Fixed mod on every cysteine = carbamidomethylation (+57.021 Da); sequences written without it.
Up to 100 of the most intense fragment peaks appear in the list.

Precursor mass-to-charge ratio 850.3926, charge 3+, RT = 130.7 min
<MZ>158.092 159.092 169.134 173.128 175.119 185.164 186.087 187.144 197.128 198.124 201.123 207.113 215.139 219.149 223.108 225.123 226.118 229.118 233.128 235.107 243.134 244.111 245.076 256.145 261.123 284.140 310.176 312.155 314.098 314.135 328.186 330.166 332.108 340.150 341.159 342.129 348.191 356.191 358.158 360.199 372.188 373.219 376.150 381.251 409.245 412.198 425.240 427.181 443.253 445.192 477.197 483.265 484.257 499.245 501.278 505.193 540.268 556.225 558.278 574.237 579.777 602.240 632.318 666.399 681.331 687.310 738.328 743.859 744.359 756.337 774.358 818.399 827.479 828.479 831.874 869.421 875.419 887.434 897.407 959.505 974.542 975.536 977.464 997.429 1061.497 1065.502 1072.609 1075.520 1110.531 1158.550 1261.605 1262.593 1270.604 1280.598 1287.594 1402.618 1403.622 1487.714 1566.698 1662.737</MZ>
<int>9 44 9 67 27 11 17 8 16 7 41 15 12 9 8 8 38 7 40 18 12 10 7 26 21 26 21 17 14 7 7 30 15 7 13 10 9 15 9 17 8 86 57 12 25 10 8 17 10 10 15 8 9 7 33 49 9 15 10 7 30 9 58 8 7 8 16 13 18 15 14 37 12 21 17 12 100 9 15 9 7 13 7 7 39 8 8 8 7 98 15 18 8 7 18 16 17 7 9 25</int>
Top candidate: SIELDDTLPYDEPWGWMQPTR [high, 99%]
Modified residues: none
Chemical formula: C115H165N27O37S
Precursor mass error: -0.8 ppm
Matched intensity: 71%
Bonds covered: 16 of 20
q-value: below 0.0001
Organism: Ruegeria pomeroyi
Residues whose order the peaks leave open: S1-I2, D6-T7, P9-Y10, P19-T20
Annotated peaks:
158.092 → y1-NH3
159.092 → immonium W
173.128 → a2
175.119 → y1
187.144 → TL-CO internal
197.128 → TL-H2O internal
198.124 → QP-CO internal
201.123 → b2
215.139 → TL internal
225.123 → IE-H2O internal
226.118 → QP internal
229.118 → LD internal
233.128 → PY-CO internal
243.134 → IE internal
245.076 → DE internal
256.145 → PW-CO internal
261.123 → PY internal
284.140 → PW internal
312.155 → b3-H2O
314.098 → DDT-H2O internal
330.166 → b3
332.108 → DDT internal
340.150 → ELD-H2O internal
341.159 → PWG internal
342.129 → DEP internal
356.191 → y3-NH3
358.158 → ELD internal
373.219 → y3
376.150 → PYD internal
425.240 → b4-H2O
443.253 → b4
445.192 → LDDT internal
483.265 → y4-H2O
484.257 → y4-NH3
501.278 → y4
505.193 → PYDE internal
540.268 → b5-H2O
558.278 → b5
579.777 → y9 2+
632.318 → y5
756.337 → b7-H2O
774.358 → b7
818.399 → y6
831.874 → y13 2+
869.421 → b8-H2O
875.419 → y7
887.434 → b8
1061.497 → y8
1158.550 → y9
1287.594 → y10
1402.618 → y11
1403.622 → y11 M+1
1662.737 → y13

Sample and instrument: Species listed for the study: Alteromonas macleodii and Ruegeria pomeroyi DSS-3. The sample: strain: DSS-3; material: cells; medium: glucose + acetate. Cleavage enzyme: trypsin. Source instrument: Orbitrap Fusion.